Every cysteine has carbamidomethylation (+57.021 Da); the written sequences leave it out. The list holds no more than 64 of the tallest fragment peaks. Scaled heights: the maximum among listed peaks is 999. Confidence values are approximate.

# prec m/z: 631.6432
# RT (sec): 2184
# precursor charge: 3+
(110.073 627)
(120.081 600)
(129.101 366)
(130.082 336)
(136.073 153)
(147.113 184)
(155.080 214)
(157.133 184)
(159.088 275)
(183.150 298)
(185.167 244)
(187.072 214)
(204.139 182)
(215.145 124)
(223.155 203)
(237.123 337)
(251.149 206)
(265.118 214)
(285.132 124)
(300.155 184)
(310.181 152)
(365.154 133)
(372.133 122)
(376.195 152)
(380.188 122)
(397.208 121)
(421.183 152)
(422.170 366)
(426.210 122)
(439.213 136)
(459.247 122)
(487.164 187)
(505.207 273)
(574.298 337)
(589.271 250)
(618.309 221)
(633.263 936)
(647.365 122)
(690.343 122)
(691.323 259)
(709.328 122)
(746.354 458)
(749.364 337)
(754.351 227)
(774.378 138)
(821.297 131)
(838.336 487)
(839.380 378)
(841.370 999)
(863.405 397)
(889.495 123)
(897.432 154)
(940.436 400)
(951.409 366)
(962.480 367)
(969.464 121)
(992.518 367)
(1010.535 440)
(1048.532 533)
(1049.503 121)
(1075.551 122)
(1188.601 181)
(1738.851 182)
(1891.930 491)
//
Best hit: GPLEHLYSLHIPNCDK
How sure: highly likely, 90%
PTMs: only the fixed ones | Formula: C84H129N23O25S | Calculated monoisotopic mass: 1891.9251 Da | Precursor error: -9.1 ppm | Explained intensity: 29% | Backbone bonds with an ion: 8 of 15 | Protein match: Insulin-like growth factor-binding protein 2 (IGFBP2, P18065) | Protein positions: 248-263 | Neutral mass: 1891.908 Da | Residues the ladder does not order: G1-P2, L3-E4, H5-S8, P12-N13, C14-D15
Identified fragments: 110.073 Imm-H, 129.101 y1-18, 136.073 Imm-Y, 147.113 y1, 155.080 b2, 372.133 int(PNC), 397.208 b4, 422.170 y3, 574.298 b10^2+, 633.263 y5, 746.354 y6, 897.432 b8, 992.518 b9-18, 1010.535 b9, 1738.851 y14
Probable second peptide in the scan: GHDLNEDGLVSWEEYK [z=3] - 838.336 b8, 841.370 y6, 940.436 y7, 951.409 b9

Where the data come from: The study covers Homo sapiens and Trypanosoma cruzi cruzi. Proteins were cut into peptides with trypsin. Instrument for these spectra: TripleTOF 6600.